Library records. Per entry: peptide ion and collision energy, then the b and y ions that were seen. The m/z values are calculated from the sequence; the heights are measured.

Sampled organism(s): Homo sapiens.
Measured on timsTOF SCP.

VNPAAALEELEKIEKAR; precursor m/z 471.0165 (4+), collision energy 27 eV
246.1561:64 [y2]
311.1714:50 [b3]
382.2085:40 [b4]
437.2613:35 [y7^2]
493.8033:55 [y8^2]
503.2936:96 [y4]
558.3246:63 [y9^2]
616.3777:50 [y5]
744.4727:53 [y6]
750.4250:100 [y13^2]
873.5153:35 [y7]
1115.6418:43 [y9]

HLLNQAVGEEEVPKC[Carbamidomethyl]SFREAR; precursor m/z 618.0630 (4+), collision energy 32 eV
251.1503:24 [b2]
303.6715:57 [b5^2]
339.1901:38 [b6^2]
339.6877:43 [y5^2]
364.2343:26 [b3]
375.1987:22 [y3]
383.2037:16 [y6^2]
388.7243:23 [b7^2]
463.2191:40 [y7^2]
478.2773:54 [b4]
527.2665:37 [y8^2]
531.2997:4 [y4]
575.7929:89 [y9^2]
606.3358:100 [b5]
610.7990:47 [b11^2]
625.3271:32 [y10^2]
660.3331:30 [b12^2]
677.3729:60 [b6]
678.3682:24 [y5]
689.8484:34 [y11^2]
754.3698:56 [y12^2]
776.4413:18 [b7]
818.8911:28 [y13^2]
833.4628:35 [b8]
847.4017:25 [y14^2]
896.9360:16 [y15^2]
932.4545:22 [y16^2]
1053.5052:17 [y18^2]
1091.5480:17 [b10]
1150.5786:29 [y9]

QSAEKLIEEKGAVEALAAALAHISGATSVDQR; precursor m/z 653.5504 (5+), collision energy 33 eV
287.1350:44 [b3]
303.1775:91 [y2]
329.1819:35 [b6^2]
416.1776:82 [b4]
418.2045:53 [y3]
517.2673:49 [y10^2]
517.2729:64 [y4]
544.2725:30 [b5]
585.7968:14 [y11^2]
604.3049:53 [y5]
607.3248:57 [b11^2]
621.3153:62 [y12^2]
642.8433:34 [b12^2]
657.3566:14 [b6]
677.8573:60 [y13^2]
705.3526:31 [y6]
713.3759:6 [y14^2]
748.8944:35 [y15^2]
770.4407:35 [b7]
784.4130:100 [y16^2]
792.4174:51 [b15^2]
833.4112:31 [y8]
840.9550:26 [y17^2]
876.4736:15 [y18^2]
884.4780:6 [b17^2]
899.4833:19 [b8]
920.4432:35 [y9]
990.5291:47 [y20^2]
1033.5272:45 [y10]
1047.5757:36 [b21^2]
1170.5862:28 [y11]

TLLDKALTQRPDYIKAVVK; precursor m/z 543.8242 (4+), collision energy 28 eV
215.1390:46 [b2]
246.1812:45 [y2]
328.2231:9 [b3]
345.2496:47 [y3]
410.7682:62 [y7^2]
416.2867:33 [y4]
443.2500:41 [b4]
516.8080:80 [y9^2]
544.3817:54 [y5]
571.3450:38 [b5]
642.3821:63 [b6]
657.4658:35 [y6]
658.8879:100 [y11^2]
676.8802:66 [b12^2]
709.4117:64 [y12^2]
755.4662:48 [b7]
758.4119:50 [b13^2]
765.9537:46 [y13^2]
801.4723:60 [y14^2]
820.5291:35 [y7]
879.0015:92 [b15^2]

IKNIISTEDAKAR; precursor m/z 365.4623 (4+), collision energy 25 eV
356.2292:37 [b3]
374.2510:43 [y3]
395.7063:35 [y7^2]
439.2223:69 [y8^2]
445.2881:86 [y4]
543.2955:22 [b10^2]
560.3151:100 [y5]
689.3577:52 [y6]
790.4053:55 [y7]

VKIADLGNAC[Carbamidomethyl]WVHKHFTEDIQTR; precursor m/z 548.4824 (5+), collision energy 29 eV
228.1707:10 [b2]
341.2547:53 [b3]
404.2252:83 [y3]
517.3093:62 [y4]
527.3188:58 [b5]
573.7805:35 [y9^2]
632.3362:36 [y5]
637.8280:100 [y10^2]
640.4028:63 [b6]
697.4243:26 [b7]
706.3575:52 [y11^2]
755.8917:43 [y12^2]
761.3788:23 [y6]
796.9219:22 [b14^2]
811.4672:64 [b8]
862.4265:52 [y7]
928.9467:69 [y14^2]
964.4652:85 [y15^2]
1009.4949:9 [y8]

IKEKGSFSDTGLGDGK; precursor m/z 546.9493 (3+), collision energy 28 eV
319.1612:30 [y3]
371.2289:38 [b3]
376.1827:38 [y4]
489.2668:36 [y5]
499.3239:27 [b4]
546.2882:51 [y6]
547.2798:100 [b10^2]
575.7906:55 [b11^2]
647.3359:30 [y7]
762.3629:65 [y8]
763.3783:18 [y15^2]
849.3948:34 [y9]

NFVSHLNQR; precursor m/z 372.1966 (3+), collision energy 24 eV
303.1775:33 [y2]
334.1854:43 [y5^2]
377.7014:40 [y6^2]
417.2205:100 [y3]
427.2356:29 [y7^2]
530.3045:59 [y4]
667.3634:24 [y5]
754.3954:17 [y6]

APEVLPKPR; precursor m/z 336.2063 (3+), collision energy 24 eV
272.1717:56 [y2]
400.2667:44 [y3]
497.3195:100 [y4]
610.4035:54 [y5]
709.4719:42 [y6]
838.5145:39 [y7]

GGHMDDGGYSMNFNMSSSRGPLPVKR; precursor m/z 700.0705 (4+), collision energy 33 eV
252.1091:43 [b3]
303.2139:38 [y2]
364.1268:81 [b8^2]
383.1496:22 [b4]
402.2823:40 [y3]
489.1745:47 [b10^2]
498.1765:7 [b5]
499.3351:50 [y4]
548.8329:78 [y10^2]
592.3489:81 [y11^2]
611.7162:38 [b12^2]
612.4191:40 [y5]
613.2035:53 [b6]
657.8691:100 [y12^2]
670.2250:59 [b7]
709.4719:39 [y6]
714.8906:68 [y13^2]
727.2464:61 [b8]
742.2719:57 [b14^2]
766.4934:19 [y7]
788.4249:47 [y14^2]
845.4463:41 [y15^2]
890.3098:7 [b9]
922.5945:41 [y8]
954.4825:45 [y17^2]
977.3418:28 [b10]
1108.3822:17 [b11]
1222.4252:25 [b12]

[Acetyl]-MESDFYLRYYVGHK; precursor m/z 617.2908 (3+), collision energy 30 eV
284.1717:30 [y2]
303.1009:62 [b2]
341.1932:48 [y3]
390.1329:42 [b3]
440.2616:76 [y4]
461.7483:32 [y7^2]
505.1599:17 [b4]
518.2903:39 [y8^2]
599.8220:79 [y9^2]
603.3250:38 [y5]
673.3562:91 [y10^2]
730.8697:30 [y11^2]
766.3882:15 [y6]
774.3857:42 [y12^2]
838.9070:100 [y13^2]
1035.5735:36 [y8]